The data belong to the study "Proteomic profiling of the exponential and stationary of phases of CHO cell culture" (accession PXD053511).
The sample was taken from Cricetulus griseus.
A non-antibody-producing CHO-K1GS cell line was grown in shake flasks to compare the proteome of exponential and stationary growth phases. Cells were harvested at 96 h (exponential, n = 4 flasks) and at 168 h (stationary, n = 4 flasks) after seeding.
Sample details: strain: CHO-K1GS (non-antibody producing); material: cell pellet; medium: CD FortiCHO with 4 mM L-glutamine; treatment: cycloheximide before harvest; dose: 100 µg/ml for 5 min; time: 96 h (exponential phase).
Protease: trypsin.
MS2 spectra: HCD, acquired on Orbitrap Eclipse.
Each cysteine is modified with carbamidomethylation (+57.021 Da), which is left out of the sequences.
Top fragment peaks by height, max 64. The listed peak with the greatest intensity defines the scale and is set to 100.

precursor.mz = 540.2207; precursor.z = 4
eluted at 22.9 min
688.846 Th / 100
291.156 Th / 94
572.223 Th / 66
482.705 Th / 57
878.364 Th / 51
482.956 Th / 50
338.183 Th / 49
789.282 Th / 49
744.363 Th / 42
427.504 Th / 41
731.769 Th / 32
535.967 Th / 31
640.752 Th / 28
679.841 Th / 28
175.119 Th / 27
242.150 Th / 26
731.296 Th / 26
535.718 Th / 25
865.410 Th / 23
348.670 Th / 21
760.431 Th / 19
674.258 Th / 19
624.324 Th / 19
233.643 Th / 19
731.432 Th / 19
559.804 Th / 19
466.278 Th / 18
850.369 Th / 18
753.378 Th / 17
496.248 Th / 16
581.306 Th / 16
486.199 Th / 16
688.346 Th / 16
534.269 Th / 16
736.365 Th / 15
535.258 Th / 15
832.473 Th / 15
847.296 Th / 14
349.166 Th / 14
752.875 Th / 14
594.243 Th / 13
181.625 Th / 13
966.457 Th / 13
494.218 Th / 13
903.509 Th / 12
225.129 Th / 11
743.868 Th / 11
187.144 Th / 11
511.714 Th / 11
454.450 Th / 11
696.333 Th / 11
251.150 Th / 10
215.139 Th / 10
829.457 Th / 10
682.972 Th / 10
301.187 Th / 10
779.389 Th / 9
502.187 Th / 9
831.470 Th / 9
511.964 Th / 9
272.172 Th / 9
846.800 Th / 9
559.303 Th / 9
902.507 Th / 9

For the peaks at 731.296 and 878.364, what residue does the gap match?
A residue mass of 147.068, that of phenylalanine (F), matches the observed gap of 147.068.

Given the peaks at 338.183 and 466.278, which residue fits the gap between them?
Subtraction gives 128.095, which matches the residue mass of lysine (K) (128.095).

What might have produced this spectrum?
DDDRTAGFHGDCDDDKYR
Posterior probability: 99%

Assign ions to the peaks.
291.156 y4++ | 572.223 y9++ | 482.705 y16++++ | 878.364 b8+ | 482.956 y16++++ M+1 | 338.183 y2+ | 789.282 b14++ | 427.504 y10+++ | 731.769 b13++ | 535.967 p-NH3++++ | 640.752 y10++ | 175.119 y1+ | 731.296 b7+ | 535.718 p-H2O++++ | 348.670 y5++ | 674.258 b12++ | 233.643 y3++ | 466.278 y3+ | 850.369 a8+ | 581.306 y4+ | 486.199 y7++ | 847.296 b15++ M+1 | 594.243 b11++ | 225.129 y3-NH3++ | 696.333 y5+ | 502.187 b4+ | 846.800 b15++